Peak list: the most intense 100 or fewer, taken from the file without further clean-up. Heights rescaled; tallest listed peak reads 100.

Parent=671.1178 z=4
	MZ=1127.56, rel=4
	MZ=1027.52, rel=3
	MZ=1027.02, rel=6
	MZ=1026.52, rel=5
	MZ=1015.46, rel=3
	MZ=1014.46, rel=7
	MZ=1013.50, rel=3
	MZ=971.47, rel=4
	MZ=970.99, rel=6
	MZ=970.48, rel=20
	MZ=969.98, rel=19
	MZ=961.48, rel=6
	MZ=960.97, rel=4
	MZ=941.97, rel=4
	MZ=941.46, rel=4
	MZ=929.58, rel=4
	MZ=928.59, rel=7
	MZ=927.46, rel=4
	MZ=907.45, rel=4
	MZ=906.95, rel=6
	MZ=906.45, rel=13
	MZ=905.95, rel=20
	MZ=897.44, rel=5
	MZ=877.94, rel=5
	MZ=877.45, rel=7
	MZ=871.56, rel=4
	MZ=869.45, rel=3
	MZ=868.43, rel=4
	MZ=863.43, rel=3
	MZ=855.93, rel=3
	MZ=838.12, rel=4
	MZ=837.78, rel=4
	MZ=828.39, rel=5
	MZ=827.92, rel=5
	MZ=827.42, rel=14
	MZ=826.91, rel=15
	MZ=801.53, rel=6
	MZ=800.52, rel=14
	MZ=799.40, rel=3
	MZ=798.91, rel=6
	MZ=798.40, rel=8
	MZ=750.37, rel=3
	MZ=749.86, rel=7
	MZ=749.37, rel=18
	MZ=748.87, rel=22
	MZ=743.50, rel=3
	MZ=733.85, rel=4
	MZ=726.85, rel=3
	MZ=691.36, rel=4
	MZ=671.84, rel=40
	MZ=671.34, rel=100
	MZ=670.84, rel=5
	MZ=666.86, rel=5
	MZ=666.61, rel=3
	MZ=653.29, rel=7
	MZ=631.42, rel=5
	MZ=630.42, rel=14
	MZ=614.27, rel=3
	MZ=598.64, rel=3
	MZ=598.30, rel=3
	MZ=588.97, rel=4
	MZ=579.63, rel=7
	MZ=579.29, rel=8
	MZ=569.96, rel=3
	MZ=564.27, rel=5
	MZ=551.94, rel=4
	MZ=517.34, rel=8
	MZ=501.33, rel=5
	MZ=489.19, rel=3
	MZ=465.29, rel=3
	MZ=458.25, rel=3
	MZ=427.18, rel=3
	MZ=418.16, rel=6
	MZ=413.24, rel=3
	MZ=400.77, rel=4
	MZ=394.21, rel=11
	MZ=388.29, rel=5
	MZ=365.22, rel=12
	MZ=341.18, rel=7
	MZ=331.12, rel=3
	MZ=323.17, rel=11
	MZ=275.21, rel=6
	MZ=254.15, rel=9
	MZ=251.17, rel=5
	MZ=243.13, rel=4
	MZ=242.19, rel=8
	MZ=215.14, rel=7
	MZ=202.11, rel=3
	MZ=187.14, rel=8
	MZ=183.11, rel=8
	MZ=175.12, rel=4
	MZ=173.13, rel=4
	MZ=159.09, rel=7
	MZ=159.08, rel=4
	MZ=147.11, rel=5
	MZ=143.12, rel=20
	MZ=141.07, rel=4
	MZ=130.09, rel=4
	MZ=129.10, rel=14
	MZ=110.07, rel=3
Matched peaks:
147.11 y1 +K
275.21 y2 +K
388.29 y3 +I
517.34 y4 +E
630.42 y5 +L
743.50 y6 +L
800.52 y7 +G
400.77 y7(2+)
871.56 y8 +A
837.78 y23(3+)
691.36 b11(2+)
748.87 b12(2+) +D
798.40 b13(2+) +V
826.91 b14(2+) +G
877.45 b15(2+) +T
905.95 b16(2+) +G
941.46 b17(2+) +A
969.98 b18(2+) +G
1026.52 b19(2+) +L
129.10 y1-18
130.09 y1-17
868.43 b15-18(2+)
897.44 b16-17(2+)
960.97 b18-18(2+)
143.12 a1
242.19 a2
666.61 precursor-18(4+)
666.86 precursor-17(4+)
141.07 int(GT-18)
159.08 int(GT)
215.14 int(EL-28)
243.13 int(EL)
413.24 int(GLLE)
631.42 y5 13C
749.37 b12(2+) 13C
798.91 b13(2+) 13C
799.40 b13(2+) 13C2
801.53 y7 13C
827.42 b14(2+) 13C
827.92 b14(2+) 13C2
838.12 y23(3+) 13C
877.94 b15(2+) 13C
906.45 b16(2+) 13C
906.95 b16(2+) 13C2
941.97 b17(2+) 13C
970.48 b18(2+) 13C
970.99 b18(2+) 13C2
1027.02 b19(2+) 13C
1027.52 b19(2+) 13C2
Putative IDs:
  (cam)-IVSRPEELREDDVGTGAGLLEIKK - 0.80
Observed mass: 2680.442 Da

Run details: Species of origin: Mus musculus. Experimental condition: strain: Flp-In T-REx 293; material: cells; genotype: TBLR1 knockout; treatment: bait: wild-type TBLR1-mCherry. The digest was prepared with trypsin. The method of fragmentation was HCD.